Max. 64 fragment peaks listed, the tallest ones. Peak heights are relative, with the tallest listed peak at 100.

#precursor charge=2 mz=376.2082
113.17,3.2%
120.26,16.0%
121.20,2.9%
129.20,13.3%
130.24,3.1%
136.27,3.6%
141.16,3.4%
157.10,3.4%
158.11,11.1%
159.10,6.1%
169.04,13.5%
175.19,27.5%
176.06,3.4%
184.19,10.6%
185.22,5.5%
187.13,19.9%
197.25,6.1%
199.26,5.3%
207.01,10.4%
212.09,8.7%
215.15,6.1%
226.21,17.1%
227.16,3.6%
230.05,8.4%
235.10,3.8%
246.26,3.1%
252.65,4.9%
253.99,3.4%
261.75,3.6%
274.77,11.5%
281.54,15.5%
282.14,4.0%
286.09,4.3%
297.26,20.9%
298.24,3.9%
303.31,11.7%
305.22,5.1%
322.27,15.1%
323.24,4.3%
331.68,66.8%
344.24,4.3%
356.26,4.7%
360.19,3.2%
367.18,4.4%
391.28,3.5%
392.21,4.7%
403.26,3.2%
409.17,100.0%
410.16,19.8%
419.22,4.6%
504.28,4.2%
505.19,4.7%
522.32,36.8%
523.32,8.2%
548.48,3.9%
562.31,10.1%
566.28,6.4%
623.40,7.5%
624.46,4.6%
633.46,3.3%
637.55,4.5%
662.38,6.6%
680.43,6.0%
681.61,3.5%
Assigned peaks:
120.26 imm F
129.20 b2
158.11 y1-NH3
175.19 y1
212.09 b3-H2O
230.05 b3
305.22 y2-NH3
322.27 y2
331.68 y6-H2O++
391.28 y3-H2O
392.21 y3-NH3
409.17 y3
410.16 y3 isotope
522.32 y4
523.32 y4 isotope
623.40 y5
662.38 y6-H2O
680.43 y6
681.61 y6 isotope
Peptide matches: {"AGTLSFR": "confident, 99%"}
Modified residues: none | Theoretical neutral mass: 750.4024 Da | Cleavages seen: 6 of 6 | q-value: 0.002 | Neutral mass: 750.402 Da | Order not shown by the fragments: none

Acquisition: Material from Methylorubrum extorquens PA1 was analysed. The sample: strain: PA1; material: bacterial cells. Digested with trypsin. Spectra were recorded on Orbitrap Fusion using HCD fragmentation. Expect fragment mass errors of up to 0.5 m/z.